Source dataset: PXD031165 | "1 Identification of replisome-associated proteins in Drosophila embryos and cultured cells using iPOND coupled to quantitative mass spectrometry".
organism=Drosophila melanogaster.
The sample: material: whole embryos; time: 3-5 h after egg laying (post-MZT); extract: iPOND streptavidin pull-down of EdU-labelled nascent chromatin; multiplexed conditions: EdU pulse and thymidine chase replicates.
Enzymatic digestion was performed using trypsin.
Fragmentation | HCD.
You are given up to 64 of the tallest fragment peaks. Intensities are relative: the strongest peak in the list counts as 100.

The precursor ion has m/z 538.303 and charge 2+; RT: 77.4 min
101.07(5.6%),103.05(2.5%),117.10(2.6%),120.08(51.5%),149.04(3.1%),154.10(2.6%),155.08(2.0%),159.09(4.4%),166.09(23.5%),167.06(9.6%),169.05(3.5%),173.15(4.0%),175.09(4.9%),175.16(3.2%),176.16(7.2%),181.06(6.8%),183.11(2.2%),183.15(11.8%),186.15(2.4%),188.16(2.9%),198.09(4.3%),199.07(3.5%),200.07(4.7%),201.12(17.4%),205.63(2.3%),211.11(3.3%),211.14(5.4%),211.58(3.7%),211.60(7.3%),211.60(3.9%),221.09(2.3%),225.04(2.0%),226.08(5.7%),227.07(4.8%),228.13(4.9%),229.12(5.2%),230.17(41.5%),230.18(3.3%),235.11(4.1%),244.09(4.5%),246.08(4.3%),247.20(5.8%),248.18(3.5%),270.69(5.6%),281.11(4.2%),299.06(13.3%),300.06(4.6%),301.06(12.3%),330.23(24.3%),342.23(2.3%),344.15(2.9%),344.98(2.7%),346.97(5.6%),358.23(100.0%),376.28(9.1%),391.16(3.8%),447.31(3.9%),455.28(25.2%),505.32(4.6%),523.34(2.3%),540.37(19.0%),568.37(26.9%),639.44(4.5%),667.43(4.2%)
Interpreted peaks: b1 (358.23), imm(F) (120.08), tag ion (230.17), b3 (568.37), b2 (455.28), a1 (330.23), y1 (166.09), a3 (540.37), int PI-CO (183.15), imm(Q) (101.07), int PI (211.14), int VQ (228.13), int QD (244.09), a4 (639.44), b4 (667.43), y2 (281.11), y3-H2O (391.16)
Sequence: [+229.1629]-QPIVQDF
Match confidence: 0.95
Formula: C47[13C]4H79N10[15N]O14
Theoretical neutral mass: 1074.5913 Da
Bonds covered: 6 of 6
Precursor neutral mass: 1074.591 Da
Peptide ends: one end was not made by the enzyme
Order taken from the database: none